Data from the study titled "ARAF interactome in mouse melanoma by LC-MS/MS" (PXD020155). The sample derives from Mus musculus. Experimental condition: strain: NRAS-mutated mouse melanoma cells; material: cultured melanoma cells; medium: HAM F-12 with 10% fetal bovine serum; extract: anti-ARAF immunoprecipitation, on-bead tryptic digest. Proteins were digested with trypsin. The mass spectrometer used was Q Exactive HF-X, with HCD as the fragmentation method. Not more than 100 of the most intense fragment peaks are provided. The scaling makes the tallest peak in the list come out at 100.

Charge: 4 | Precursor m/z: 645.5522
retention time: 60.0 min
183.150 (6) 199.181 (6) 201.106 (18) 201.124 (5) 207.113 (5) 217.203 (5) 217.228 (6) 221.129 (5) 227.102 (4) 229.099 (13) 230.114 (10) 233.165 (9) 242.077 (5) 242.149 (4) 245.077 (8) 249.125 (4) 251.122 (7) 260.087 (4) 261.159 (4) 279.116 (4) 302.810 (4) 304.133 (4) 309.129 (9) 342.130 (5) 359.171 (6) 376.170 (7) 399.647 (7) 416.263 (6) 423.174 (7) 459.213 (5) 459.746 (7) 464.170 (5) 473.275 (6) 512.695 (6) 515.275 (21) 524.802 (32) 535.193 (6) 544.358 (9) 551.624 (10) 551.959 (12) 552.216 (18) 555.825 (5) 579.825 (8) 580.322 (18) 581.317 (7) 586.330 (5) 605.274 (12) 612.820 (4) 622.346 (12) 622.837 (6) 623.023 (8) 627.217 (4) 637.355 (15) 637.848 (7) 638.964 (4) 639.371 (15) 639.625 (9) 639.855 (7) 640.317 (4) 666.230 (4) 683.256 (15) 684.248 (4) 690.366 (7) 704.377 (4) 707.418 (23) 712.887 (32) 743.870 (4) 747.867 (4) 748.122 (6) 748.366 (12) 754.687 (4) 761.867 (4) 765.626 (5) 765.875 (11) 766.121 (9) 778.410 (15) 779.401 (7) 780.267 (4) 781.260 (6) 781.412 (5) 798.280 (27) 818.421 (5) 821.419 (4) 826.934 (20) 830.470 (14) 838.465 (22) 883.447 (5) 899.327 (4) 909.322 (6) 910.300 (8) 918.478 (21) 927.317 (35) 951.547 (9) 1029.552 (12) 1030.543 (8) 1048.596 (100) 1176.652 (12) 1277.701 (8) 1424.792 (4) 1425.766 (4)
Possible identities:
1. NGHNEMDEPMFTQPLMYKQIR (confidence 0.99)
Modifications: none | Elemental formula: C111H171N31O34S3 | Monoisotopic mass: 2578.1767 Da | Matched intensity: 62% | Cleavages seen: 16 of 20 | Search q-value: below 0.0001 | Species: Mus musculus | Measured neutral mass: 2578.180 Da
Assigned peaks: {"internal-PM-28": 201.106, "internal-FT-28": 221.129, "internal-EP": 227.102, "internal-PM": 229.099, "internal-TQ": 230.114, "internal-QI": 242.149, "internal-DE": 245.077, "internal-FT": 249.125, "internal-MF-28": 251.122, "internal-MF": 279.116, "b3": 309.129, "b6(2+)": 342.130, "internal-PMF": 376.170, "b7(2+)": 399.647, "y3": 416.263, "b4": 423.174, "b8(2+)": 464.170, "b9(2+)": 512.695, "y8(2+)": 524.802, "b5-17": 535.193, "y4": 544.358, "y13(3+)": 551.624, "y13(3+) isotope": 551.959, "b5": 552.216, "y9-17(2+)": 580.322, "internal-PMFTQ": 605.274, "b6-17": 666.230, "b6": 683.256, "y11-17(2+)": 704.377, "y5": 707.418, "y11(2+)": 712.887, "y12(2+)": 778.410, "b7-18": 780.267, "b7-17": 781.260, "b7": 798.280, "y13-17(2+)": 818.421, "y6-17": 821.419, "y13(2+)": 826.934, "y6": 838.465, "a8": 899.327, "b8-18": 909.322, "b8-17": 910.300, "b8": 927.317, "y7": 951.547, "y8": 1048.596, "y9": 1176.652, "y10": 1277.701, "y11": 1424.792}